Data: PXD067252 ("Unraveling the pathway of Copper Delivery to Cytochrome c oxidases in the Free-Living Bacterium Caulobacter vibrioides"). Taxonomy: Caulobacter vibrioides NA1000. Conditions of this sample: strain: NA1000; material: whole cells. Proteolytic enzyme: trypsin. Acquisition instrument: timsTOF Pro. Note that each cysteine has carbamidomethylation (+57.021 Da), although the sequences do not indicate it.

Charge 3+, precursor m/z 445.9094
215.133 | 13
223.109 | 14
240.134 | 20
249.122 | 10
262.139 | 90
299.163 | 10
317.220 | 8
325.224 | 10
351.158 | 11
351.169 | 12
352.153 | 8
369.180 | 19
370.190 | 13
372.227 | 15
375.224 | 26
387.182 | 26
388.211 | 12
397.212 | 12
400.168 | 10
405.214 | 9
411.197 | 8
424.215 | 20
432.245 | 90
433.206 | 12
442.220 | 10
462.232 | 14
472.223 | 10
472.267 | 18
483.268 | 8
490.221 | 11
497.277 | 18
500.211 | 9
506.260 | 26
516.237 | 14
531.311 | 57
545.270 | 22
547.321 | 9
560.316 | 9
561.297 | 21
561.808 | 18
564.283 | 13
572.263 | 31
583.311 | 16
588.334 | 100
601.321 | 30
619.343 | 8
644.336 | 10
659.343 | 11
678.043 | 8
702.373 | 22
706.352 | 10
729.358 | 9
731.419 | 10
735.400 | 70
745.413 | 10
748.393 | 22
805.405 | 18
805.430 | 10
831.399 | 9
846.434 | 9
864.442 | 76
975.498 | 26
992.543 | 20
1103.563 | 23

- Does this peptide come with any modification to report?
  No, nothing to report.

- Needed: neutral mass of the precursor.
  Using (m/z − 1.00728) × 3, the mass is 1334.706 Da.

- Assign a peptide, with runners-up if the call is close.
  TLEKEFGVGIDK [confident]

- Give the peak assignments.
  262.139 y2+, 375.224 y3+, 405.214 internal KEF, 424.215 y8-NH3++, 432.245 y4+, 433.206 internal EFGV, 462.232 internal KEFG, 472.267 b4+, 531.311 y5+, 561.297 y10++, 583.311 b5-H2O+, 588.334 y6+, 601.321 b5+, 735.400 y7+, 748.393 b6+, 805.405 b7+, 846.434 y8-H2O+, 864.442 y8+, 975.498 y9-NH3+, 992.543 y9+, 1103.563 y10-H2O+

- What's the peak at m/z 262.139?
  The signal at m/z 262.139 is annotated y2+: the last 2 residues (DK), charge 1+.

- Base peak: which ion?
  The ion y6+ accounts for m/z 588.334: the last 6 residues (GVGIDK), charge 1+.

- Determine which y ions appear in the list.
  y2, y3, y4, y5, y6, y7, y8, y9 and y10.

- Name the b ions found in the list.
  b4, b5, b6 and b7.